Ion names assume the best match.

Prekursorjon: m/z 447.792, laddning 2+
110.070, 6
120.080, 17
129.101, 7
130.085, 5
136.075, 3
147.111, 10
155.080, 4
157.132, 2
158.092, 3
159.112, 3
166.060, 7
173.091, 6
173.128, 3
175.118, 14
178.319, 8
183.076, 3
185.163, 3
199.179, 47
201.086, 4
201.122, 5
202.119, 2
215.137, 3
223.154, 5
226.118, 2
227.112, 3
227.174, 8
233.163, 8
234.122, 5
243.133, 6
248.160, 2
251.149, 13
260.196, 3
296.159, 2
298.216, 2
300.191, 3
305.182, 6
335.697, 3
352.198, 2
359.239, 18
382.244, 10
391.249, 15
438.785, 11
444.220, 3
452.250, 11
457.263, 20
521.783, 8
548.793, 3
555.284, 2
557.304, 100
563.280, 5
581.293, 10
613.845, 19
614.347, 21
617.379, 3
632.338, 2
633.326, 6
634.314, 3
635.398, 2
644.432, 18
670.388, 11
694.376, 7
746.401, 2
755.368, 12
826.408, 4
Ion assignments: y1 (147.111), y2 (260.196), y6 (644.432), y7^2+ (391.249), b2 (251.149), b3 (352.198), y1-18 (129.101), y1-17 (130.085), y7-18^2+ (382.244), b6-18 (617.379), a2 (223.154), p-18^2+ (438.785), imm(H) (110.070)
Top hit: LHTLVALK, probability 90%
Chemical formula: C42H75N11O10
Intensity explained: 19%
Cleavages seen: 5 of 7
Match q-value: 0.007
Stretches of unproven order: L4-A6

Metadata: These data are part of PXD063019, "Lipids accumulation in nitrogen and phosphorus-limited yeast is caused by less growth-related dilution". The study's record names Yarrowia lipolytica and Rhodotorula toruloides. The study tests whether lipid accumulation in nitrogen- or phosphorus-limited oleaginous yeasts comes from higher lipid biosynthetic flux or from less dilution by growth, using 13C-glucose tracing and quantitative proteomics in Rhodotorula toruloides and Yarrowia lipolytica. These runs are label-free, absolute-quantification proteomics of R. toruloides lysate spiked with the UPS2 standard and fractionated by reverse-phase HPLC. Conditions of this sample: strain: IFO0880; material: cells; method: label-free data-dependent acquisition, Orbitrap Fusion Lumos. Digestion enzyme: trypsin. Peptide fragmentation: HCD.